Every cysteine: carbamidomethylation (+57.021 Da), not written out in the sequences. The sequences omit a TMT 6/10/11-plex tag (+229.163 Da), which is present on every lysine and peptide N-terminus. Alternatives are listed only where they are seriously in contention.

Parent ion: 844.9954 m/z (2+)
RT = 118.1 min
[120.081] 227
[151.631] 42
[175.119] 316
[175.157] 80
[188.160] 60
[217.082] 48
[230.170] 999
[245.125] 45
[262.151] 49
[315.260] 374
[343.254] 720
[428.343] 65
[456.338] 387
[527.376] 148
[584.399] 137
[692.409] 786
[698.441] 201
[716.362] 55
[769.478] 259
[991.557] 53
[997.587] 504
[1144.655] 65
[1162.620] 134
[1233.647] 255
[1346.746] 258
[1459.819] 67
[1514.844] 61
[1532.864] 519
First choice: LLAGNALDFLGLSR
Estimated confidence: 99%
Elemental formula: C74[13C]4H130N19[15N]O21; Theoretical neutral mass: 1687.9824 Da; Error: -3.6 ppm; Explained intensity: 87%; Bond coverage: 10 of 13; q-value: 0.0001; Protein: 2-amino-3-carboxymuconate-6-semialdehyde decarboxylase (acmsd, A4QP55); Protein positions: 319-332; Order not fixed by the main ion series: L7-D8, L10-L12
Explained peaks: 120.081 Imm-F; 175.119 y1; 230.170 cleaved tag; 245.125 y2-NH3; 262.151 y2; 315.260 a1; 343.254 b1; 428.343 a2; 456.338 b2; 527.376 b3; 584.399 b4; 692.409 y6; 698.441 b5; 769.478 b6; 991.557 y9; 997.587 b8; 1144.655 b9; 1162.620 y11; 1233.647 y12; 1346.746 y13

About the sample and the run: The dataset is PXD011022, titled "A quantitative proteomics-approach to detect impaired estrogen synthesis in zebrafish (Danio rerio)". Organism: Danio rerio. Experimental condition: material: liver; time: 21 days exposure. The peptides come from proteins digested with trypsin. Which instrument? Q Exactive.